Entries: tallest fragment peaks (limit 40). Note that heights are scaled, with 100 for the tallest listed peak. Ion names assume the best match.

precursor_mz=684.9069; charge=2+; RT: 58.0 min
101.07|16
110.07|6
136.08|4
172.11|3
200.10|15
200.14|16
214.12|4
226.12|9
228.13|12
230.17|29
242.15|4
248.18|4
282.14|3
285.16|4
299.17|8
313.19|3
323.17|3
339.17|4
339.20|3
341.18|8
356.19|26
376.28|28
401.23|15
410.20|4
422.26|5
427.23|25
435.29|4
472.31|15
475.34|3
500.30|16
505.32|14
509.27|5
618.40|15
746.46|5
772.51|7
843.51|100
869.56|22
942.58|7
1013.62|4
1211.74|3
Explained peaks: imm Q = 101.07; int. QA-CO = 172.11; int. QA = 200.10; a2 = 200.14; int. PQ = 226.12; b2 = 228.13; cleaved tag = 230.17; int. LQ = 242.15; int. QAV = 299.17; int. LQA = 313.19; b3-NH3 = 339.17; int. PQI = 339.20; b3 = 356.19; y1 = 376.28; b4-NH3 = 410.20; y5++ = 422.26; b4 = 427.23; y2 = 505.32; b5-NH3 = 509.27; y3 = 618.40; y4 = 746.46; y5 = 843.51; y6 = 942.58; y7 = 1013.62
Best match: NLQAVPQIEK[TMT6plex]
Match probability: 99%
Modified residues: a TMT 6/10/11-plex tag on K10 | Elemental formula: C58[13C]4H106N15[15N]O18 | Share of listed intensity explained: 75% | Bond coverage: 8 of 9 | Species: Plasmodium falciparum | Precursor neutral mass: 1367.799 Da

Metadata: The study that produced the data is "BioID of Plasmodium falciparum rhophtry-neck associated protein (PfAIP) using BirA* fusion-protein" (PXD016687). The sample is from Plasmodium falciparum. Sample conditions: material: schizont-infected erythrocytes; genotype: PfAIP-2xFKBP-GFP with mCherry-FRB-BirA* ligase; extract: streptavidin enrichment of biotinylated proteins; method: TMT labelling, nanoLC-MS/MS Q Exactive Plus, positive DDA; mixed samples: rapalog-treated and untreated. The protease used was trypsin.